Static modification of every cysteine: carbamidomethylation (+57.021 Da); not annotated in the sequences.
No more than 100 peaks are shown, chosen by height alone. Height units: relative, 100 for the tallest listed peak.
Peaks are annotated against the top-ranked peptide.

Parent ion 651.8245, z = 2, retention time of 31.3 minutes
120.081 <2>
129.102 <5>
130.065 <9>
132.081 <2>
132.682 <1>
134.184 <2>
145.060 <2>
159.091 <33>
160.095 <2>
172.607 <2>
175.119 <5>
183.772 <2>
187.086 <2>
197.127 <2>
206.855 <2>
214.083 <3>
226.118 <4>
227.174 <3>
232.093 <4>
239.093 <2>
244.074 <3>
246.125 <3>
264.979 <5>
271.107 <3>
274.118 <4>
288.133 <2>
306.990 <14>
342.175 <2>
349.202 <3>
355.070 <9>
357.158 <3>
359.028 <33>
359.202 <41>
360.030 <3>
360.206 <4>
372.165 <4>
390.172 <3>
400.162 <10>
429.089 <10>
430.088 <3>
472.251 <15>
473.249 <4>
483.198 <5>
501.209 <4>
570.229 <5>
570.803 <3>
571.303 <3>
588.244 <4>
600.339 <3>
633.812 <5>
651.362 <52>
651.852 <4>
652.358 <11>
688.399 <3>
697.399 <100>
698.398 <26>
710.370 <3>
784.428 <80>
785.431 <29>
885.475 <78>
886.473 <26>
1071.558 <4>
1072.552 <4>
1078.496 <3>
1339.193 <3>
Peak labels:
175.119,y1
359.202,y3
600.339,y5
697.399,y6
349.202,y6(2+)
784.428,y7
885.475,y8
1071.558,y9
145.060,b2
232.093,b3
342.175,y3-17
570.803,y10-18(2+)
214.083,b3-18
400.162,b4-18
501.209,b5-18
588.244,b6-18
226.118,int PQ
246.125,int SW-28
274.118,int SW
288.133,int WT
159.091,immonium W
160.095,immonium W+i
360.206,y3+i
571.303,y10-18(2+)+i
698.398,y6+i
785.431,y7+i
886.473,y8+i
Putative peptide: SGSWTSPQLPSR - secure
Elemental formula: C56H87N17O19; Error: -1.5 ppm; Share of listed intensity explained: 66%; Bonds covered: 8 of 11; Organism: Homo sapiens; Observed mass: 1301.634 Da

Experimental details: The sample was obtained from Homo sapiens. These are HCD spectra.